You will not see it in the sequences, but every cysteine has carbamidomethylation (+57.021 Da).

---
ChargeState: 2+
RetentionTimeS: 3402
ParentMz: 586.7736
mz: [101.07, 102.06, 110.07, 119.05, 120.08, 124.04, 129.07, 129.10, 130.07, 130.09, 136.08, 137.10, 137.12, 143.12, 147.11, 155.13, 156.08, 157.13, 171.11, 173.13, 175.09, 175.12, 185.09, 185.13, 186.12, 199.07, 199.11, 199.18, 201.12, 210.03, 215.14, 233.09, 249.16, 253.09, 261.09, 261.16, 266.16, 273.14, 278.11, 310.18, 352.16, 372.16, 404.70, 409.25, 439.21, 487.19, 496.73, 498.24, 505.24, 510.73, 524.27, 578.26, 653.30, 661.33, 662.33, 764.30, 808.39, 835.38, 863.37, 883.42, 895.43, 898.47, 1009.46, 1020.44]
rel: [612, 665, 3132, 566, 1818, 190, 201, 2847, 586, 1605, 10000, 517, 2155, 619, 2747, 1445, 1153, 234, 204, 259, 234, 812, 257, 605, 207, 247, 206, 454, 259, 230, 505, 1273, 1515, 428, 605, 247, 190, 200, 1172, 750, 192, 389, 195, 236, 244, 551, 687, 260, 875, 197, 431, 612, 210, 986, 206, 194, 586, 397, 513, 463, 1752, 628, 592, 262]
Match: YNSFHDVYK
Conf.: high, 99%
Molecular formula: C55H73N13O16
Precursor mass error: +2.4 ppm
Intensity explained: 63%
Bonds covered: 8 of 8
From protein: Kynureninase (KYNU, Q16719)
Position in protein: 441-449
Taxon: Homo sapiens
Order taken from the database: none
Peak identities:
- imm H, 110.07
- imm F, 120.08
- y1-H2O, 129.10
- y1-NH3, 130.09
- imm Y, 136.08
- y1, 147.11
- internal-HD, 253.09
- b2-NH3, 261.09
- b2, 278.11
- y2, 310.18
- internal-HDV, 352.16
- internal-SFH, 372.16
- y6++, 404.70
- y3, 409.25
- y7-H2O++, 439.21
- internal-SFHD, 487.19
- y8-NH3++, 496.73
- y8++, 505.24
- y4, 524.27
- precursor-NH3++, 578.26
- y5, 661.33
- b6, 764.30
- y6, 808.39
- a7, 835.38
- b7, 863.37
- y7, 895.43

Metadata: The sample was obtained from Homo sapiens. Recorded for this sample: material: formalin-fixed paraffin-embedded tumor tissue; clinical group: diffuse large B-cell lymphoma; mixed: patient tumor and super-SILAC cell line standard; extract: tryptic peptides, strong anion exchange fractionation. Spectra were acquired by HCD fragmentation.